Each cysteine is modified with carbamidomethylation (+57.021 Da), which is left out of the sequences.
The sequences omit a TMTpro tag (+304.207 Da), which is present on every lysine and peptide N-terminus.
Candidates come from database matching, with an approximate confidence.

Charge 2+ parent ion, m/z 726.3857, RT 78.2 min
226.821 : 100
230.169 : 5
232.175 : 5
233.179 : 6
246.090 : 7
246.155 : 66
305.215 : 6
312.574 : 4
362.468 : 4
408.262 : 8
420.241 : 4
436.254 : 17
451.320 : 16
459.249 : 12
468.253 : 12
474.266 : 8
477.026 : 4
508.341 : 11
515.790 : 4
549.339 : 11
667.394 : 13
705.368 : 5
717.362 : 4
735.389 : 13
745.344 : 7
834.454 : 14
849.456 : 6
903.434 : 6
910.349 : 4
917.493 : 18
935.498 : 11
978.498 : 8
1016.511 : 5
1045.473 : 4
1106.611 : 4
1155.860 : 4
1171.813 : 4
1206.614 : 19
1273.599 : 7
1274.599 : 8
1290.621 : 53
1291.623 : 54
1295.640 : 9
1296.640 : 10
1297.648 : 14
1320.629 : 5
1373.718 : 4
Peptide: MLWNELDAR
Probability correct: 99%
Elemental formula: C58[13C]7H103N15[15N]2O18S
Theoretical neutral mass: 1450.7563 Da
Mass error: +0.4 ppm
Intensity explained: 25%
Bonds covered: 5 of 8
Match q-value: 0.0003
Protein: Porin (Bd2365, Q6MKM3)
Position in protein: 116-124
Taxon: Bdellovibrio bacteriovorus
Precursor neutral mass: 1450.757 Da
Order taken from the database: W3-N4, L6-D7, A8-R9
Labelled peaks: 246.155 -> y2, 305.215 -> intact tag, 408.262 -> a1, 436.254 -> b1, 474.266 -> y4, 549.339 -> b2, 849.456 -> b4, 903.434 -> y7, 978.498 -> b5, 1016.511 -> y8, 1206.614 -> b7

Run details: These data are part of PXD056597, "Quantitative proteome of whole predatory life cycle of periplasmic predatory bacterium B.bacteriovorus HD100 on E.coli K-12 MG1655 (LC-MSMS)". Species: Bdellovibrio bacteriovorus HD100. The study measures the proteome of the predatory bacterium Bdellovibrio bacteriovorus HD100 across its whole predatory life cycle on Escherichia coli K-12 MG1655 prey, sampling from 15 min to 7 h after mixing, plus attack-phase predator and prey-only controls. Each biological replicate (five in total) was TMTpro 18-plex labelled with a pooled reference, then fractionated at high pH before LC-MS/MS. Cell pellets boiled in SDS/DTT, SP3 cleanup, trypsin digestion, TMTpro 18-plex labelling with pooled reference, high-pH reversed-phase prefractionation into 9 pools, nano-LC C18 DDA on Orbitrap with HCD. Recorded for this sample: strain: HD100 and K-12 MG1655; material: cell pellet; genotype: wild type; medium: Ca/HEPES buffer. Enzyme: trypsin. For these measurements the instrument was Orbitrap Fusion Lumos.